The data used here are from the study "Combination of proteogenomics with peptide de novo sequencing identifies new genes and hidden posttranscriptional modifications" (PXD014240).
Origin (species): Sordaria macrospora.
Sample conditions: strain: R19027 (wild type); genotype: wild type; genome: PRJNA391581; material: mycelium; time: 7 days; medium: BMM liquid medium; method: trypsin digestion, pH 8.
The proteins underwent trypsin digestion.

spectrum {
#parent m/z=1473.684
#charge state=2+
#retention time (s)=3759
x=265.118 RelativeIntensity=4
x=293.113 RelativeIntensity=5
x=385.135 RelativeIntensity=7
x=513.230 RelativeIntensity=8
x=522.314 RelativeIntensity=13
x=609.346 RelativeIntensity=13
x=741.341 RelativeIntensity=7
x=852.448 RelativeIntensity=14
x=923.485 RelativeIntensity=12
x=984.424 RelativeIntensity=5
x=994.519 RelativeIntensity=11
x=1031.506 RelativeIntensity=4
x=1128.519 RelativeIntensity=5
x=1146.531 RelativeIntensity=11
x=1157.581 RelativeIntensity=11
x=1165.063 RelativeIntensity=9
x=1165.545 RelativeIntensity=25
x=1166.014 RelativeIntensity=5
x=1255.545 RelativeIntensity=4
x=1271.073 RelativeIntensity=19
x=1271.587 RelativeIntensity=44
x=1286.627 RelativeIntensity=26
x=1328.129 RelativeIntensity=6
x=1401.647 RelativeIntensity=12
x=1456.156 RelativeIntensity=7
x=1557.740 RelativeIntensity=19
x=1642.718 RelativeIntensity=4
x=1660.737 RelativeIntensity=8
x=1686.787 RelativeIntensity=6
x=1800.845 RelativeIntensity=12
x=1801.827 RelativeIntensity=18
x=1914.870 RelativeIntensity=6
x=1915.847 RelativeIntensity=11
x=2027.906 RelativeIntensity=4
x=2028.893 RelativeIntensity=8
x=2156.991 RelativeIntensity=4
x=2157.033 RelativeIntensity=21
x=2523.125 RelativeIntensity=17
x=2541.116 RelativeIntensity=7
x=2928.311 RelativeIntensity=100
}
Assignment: EYIPDGDKLDNEGVDEYAAGWSPLHR [99%]
Modified residues: none | Elemental formula: C130H188N34O45 | Share of listed intensity explained: 51% | Bond coverage: 15 of 25 | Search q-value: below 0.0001 | Residues whose order the peaks leave open: E1-Y2, P4-D7, K8-L9, G13-V14, G20-W21, P23-R26
Explained peaks: {"522.314": "y4", "609.346": "y5", "852.448": "y7", "923.485": "y8", "994.519": "y9", "1157.581": "y10", "1286.627": "y11", "1401.647": "y12", "1557.740": "y14", "1686.787": "y15", "1800.845": "y16", "1915.847": "y17", "2157.033": "y19", "1271.073": "y23++", "293.113": "b2", "1031.506": "b9", "1146.531": "b10", "1660.737": "b15", "2523.125": "y23-H2O", "1128.519": "b10-H2O", "1642.718": "b15-H2O", "265.118": "a2", "385.135": "int PDGD", "513.230": "int PDGDK"}